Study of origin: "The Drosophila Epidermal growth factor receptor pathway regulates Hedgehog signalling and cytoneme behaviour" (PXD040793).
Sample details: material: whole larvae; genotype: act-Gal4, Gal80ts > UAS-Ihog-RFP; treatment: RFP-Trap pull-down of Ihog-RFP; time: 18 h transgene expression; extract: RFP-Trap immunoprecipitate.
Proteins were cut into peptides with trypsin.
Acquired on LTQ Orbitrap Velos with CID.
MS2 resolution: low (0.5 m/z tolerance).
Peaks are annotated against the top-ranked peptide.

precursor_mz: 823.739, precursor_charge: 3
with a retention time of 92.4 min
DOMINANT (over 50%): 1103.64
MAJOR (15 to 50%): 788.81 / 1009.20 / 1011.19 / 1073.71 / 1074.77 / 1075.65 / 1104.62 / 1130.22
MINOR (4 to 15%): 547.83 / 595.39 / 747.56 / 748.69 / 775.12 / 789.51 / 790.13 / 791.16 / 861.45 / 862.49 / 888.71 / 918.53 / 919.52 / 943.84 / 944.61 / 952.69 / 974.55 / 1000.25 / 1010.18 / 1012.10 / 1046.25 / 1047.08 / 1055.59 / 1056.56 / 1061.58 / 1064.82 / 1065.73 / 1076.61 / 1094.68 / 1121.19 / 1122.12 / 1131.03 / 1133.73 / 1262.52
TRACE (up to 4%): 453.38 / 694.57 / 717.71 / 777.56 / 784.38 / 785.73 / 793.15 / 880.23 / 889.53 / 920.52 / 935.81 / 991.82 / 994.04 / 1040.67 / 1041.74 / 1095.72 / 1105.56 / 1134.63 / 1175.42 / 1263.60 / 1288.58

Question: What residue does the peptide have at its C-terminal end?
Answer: The residue is lysine (K).

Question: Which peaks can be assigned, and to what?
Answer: 861.45 -> y8+; 974.55 -> y9+ +I; 1061.58 -> y10+ +S; 1175.42 -> y11+ +N; 1262.52 -> y12+ +S; 952.69 -> y18++; 1009.20 -> y19++ +I; 1073.71 -> y20++ +E; 1130.22 -> y21++ +I; 694.57 -> b6+; 1094.68 -> b10+; 1040.67 -> b19++; 1133.73 -> b21++ +AD; 943.84 -> y18-H2O++ or y18-NH3++; 862.49 -> y8+ isotope; 1095.72 -> b10+ isotope; 1263.60 -> y12+ isotope

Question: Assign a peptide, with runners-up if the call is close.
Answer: PLIEIQDNNGISNSINGYHADGK
Posterior probability: 99%

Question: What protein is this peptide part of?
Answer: Apolipophorins (apolpp, Q9V496), residues 1091 to 1113.

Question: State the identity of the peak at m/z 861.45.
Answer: m/z 861.45 represents y8+, namely the last 8 residues (NGYHADGK), charge 1+.

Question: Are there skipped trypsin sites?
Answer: It has none.

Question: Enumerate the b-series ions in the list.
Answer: b6, b10, b19 and b21.